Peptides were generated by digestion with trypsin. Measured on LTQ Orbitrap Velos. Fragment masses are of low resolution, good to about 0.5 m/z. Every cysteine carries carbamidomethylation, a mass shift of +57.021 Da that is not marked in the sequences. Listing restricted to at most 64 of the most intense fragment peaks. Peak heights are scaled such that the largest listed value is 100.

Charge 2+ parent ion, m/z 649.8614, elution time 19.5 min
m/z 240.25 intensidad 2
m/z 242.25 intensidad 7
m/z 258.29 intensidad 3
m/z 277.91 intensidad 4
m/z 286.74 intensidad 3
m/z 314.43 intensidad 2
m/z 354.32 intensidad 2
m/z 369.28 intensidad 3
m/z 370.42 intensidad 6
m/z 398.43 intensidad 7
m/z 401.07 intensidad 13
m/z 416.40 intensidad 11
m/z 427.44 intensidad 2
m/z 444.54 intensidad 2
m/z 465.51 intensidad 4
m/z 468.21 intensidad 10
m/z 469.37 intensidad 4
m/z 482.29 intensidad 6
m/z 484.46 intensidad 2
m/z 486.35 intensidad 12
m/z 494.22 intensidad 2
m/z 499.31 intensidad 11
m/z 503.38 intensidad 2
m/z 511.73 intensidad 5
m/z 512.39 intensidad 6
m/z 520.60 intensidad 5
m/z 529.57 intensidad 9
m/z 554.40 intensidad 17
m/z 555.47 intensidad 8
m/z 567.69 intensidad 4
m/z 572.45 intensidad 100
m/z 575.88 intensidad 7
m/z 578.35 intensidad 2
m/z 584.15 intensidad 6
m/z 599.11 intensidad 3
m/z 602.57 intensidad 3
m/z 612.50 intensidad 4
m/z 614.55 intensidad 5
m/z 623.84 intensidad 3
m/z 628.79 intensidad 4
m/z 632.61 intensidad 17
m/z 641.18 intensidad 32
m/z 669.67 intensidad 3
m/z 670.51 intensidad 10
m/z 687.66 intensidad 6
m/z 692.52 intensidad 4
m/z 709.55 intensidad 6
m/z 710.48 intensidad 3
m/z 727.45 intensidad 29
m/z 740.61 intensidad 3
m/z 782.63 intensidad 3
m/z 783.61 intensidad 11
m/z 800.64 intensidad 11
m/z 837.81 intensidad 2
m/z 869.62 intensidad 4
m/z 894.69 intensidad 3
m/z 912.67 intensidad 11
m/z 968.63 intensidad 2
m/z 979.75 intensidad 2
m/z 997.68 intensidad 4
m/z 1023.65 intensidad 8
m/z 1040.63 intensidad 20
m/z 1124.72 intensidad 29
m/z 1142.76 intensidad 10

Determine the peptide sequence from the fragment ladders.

Precursor neutral mass is 1297.708 Da (m/z 649.8614, charge state 2+).

Reading the y ions from the C-terminus, with water plus a proton (19.018) as the start:
y? 444.54: +425.52 = a gap that this step does not resolve
y? 572.45: +127.91 = K/Q
y? 800.64: +228.19 = a gap (could be D + L/I, or E + V, or M + P, or N + N, in either order)
From: last y ion; to: whole peptide (MH+); difference: 498.08 = a gap that this step does not resolve

b ladder from the N-terminus, baseline proton = 1.007:
b2 242.25: +241.24 = a gap (could be K/Q + L/I, in either order)
b3 370.42: +128.17 = K/Q
b4 499.31: +128.89 = E
b5 612.50: +113.19 = L/I
b6 727.45: +114.95 = D
b8 968.63: +241.18 = a gap (could be K/Q + L/I, in either order)
b9 1124.72: +156.09 = R
Delta (MH+ - H2O - last b): 155.98 = R

Across the two ladders, b 968.63 to the complement of y 444.54: 113.45 = L/I

From these steps alone: <gap 241.24>(K/Q)ELD(K/Q)LRR. Mass does not tell L from I, so L stands for either.

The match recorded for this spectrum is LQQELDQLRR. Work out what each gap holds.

LQ weighs 241.143, for the gap of 241.24.
Peptide mass: 1297.710 Da (calculated).

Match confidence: 99%
Ions assigned: 444.54 y3 | 572.45 y4 | 800.64 y6 | 401.07 y6^2 | 529.57 y8^2 | 242.25 b2 | 370.42 b3 | 499.31 b4 | 612.50 b5 | 727.45 b6 | 968.63 b8 | 1124.72 b9 | 427.44 y3-NH3 | 554.40 y4-H2O | 670.51 y5-NH3 | 782.63 y6-H2O | 783.61 y6-NH3 | 912.67 y7-NH3 | 1040.63 y8-NH3 | 482.29 b4-NH3 | 641.18 p-H2O^2